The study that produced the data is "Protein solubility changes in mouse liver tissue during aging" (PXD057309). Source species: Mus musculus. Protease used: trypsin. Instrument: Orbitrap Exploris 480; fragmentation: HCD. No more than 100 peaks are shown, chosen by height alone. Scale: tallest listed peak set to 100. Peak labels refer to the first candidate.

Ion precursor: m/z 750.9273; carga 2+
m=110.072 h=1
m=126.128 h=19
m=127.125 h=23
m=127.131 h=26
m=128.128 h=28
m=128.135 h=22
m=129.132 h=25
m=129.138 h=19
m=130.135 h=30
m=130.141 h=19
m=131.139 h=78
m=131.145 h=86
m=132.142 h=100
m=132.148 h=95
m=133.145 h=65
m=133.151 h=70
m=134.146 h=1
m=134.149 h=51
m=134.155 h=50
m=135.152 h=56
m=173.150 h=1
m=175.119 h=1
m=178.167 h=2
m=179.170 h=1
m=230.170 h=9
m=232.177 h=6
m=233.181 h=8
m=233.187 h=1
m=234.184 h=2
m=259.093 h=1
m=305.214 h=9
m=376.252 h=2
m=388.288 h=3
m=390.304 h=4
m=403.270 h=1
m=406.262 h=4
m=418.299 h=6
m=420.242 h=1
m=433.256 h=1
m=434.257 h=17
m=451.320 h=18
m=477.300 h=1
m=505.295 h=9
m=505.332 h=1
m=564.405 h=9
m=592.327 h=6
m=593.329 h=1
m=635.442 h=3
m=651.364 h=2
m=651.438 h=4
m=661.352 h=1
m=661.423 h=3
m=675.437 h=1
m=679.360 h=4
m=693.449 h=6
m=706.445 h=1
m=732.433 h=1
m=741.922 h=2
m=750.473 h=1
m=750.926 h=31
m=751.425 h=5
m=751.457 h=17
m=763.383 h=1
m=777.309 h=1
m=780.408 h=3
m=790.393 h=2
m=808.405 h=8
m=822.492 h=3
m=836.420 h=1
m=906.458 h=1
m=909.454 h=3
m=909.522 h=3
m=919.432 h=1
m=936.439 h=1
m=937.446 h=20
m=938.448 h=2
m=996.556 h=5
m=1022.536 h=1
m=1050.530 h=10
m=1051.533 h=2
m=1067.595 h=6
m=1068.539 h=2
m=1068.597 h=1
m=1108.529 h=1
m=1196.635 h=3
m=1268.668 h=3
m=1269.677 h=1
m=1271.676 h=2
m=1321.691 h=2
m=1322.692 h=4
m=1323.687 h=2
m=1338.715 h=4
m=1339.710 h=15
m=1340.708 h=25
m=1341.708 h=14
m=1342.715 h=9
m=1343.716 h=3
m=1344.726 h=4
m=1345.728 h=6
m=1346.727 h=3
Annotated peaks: y(1) = 451.32; y(2) = 564.41; y(3) = 693.45; y(4) = 822.49; y(5) = 909.52; y(6) = 996.56; y(7) = 1067.60; b(1) = 434.26; b(2) = 505.30; b(3) = 592.33; b(4) = 679.36; b(5) = 808.41; b(6) = 937.45; b(7) = 1050.53; y(3)-H2O = 675.44; b(4)-H2O = 661.35; b(5)-H2O = 790.39; b(6)-H2O = 919.43; a(1) = 406.26; a(2) = 477.30; a(4) = 651.36; a(5) = 780.41; a(6) = 909.45; a(7) = 1022.54; precursor-H2O^2 = 741.92; precursor^2 = 750.93; internal EE = 259.09; whole tag = 305.21; reporter = 126.13; reporter = 127.13; reporter = 127.13; reporter = 128.13; reporter = 128.14; reporter = 129.13; reporter = 129.14; reporter = 130.14; reporter = 130.14; reporter = 131.14; reporter = 131.15; reporter = 132.14; reporter = 132.15; reporter = 133.15; reporter = 133.15; reporter = 134.15; reporter = 134.15; reporter = 134.16; reporter = 135.15; b(3) iso1 = 593.33; precursor^2 iso1 = 751.43; b(6) iso1 = 938.45; b(7) iso1 = 1051.53; y(7) iso1 = 1068.60
Rank 1: (+304.21)-EASSEELK(+304.21), very strong
Formula: C52[13C]14H111N11[15N]4O23; Monoisotopic mass: 1499.8328 Da; Matched intensity: 85%; Bonds covered: 7 of 7; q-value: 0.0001; Source protein: DnaJ homolog subfamily C member 11 (Dnajc11, Q5U458); Taxon: Mus musculus; Neutral mass: 1499.840 Da